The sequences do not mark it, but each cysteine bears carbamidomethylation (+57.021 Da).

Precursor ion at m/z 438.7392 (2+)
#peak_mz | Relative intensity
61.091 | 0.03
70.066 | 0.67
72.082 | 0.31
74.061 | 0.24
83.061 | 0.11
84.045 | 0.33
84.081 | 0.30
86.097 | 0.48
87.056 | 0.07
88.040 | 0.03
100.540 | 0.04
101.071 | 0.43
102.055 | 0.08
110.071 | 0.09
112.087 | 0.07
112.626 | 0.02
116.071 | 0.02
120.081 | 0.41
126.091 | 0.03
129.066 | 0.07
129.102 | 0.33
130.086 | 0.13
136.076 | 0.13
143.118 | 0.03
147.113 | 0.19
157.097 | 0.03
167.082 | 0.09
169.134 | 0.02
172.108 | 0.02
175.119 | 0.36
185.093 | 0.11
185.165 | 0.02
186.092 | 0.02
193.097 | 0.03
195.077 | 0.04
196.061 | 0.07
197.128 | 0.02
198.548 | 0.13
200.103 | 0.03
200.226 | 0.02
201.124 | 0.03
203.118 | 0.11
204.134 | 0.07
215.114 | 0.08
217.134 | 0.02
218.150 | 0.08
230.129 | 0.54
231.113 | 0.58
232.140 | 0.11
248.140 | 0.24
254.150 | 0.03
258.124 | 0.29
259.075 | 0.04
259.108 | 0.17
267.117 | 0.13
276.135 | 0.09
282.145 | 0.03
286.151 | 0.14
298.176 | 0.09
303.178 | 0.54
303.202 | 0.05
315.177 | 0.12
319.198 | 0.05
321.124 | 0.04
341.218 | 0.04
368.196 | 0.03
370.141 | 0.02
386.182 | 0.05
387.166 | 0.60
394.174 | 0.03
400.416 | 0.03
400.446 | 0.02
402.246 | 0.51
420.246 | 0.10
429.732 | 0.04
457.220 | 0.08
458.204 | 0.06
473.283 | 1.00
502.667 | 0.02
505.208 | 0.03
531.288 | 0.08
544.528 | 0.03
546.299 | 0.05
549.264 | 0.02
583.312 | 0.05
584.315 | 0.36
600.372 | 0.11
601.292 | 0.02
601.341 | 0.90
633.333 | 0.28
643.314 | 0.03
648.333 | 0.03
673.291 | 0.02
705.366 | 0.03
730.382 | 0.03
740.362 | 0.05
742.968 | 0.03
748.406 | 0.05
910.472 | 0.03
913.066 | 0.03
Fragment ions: imm(V) = 72.082 | imm(Q-NH3) = 84.045 | a1 = 101.071 | imm(R-NH3) = 112.087 | imm(F) = 120.081 | int. AG = 129.066 | int. QA-CO = 172.108 | y1 = 175.119 | int. QA = 200.103 | y2-NH3 = 215.114 | y2 = 232.140 | a2 = 248.140 | b2-H2O = 258.124 | b2-NH3 = 259.108 | b2 = 276.135 | y3-NH3 = 286.151 | y3 = 303.178 | b3-H2O = 386.182 | b3-NH3 = 387.166 | y4 = 402.246 | parent-H2O²⁺ = 429.732 | b4-H2O = 457.220 | b4-NH3 = 458.204 | y5 = 473.283 | y6-NH3 = 584.315 | y6 = 601.341 | y7 = 748.406
Assignment: QFQAVAGR
Chance of being right: 0.99
Molecular formula: C38H61N13O11 | Error: +2.8 ppm | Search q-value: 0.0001 | Protein match: Putative synaptobrevin (G4V9V4) | Taxon: Schistosoma mansoni | Measured neutral mass: 875.464 Da | Order not fixed by the main ion series: none

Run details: The sample was obtained from Schistosoma mansoni. Experimental condition: material: esophageal fragment; time: adult, 45 days after mouse infection. Digestion was done with trypsin.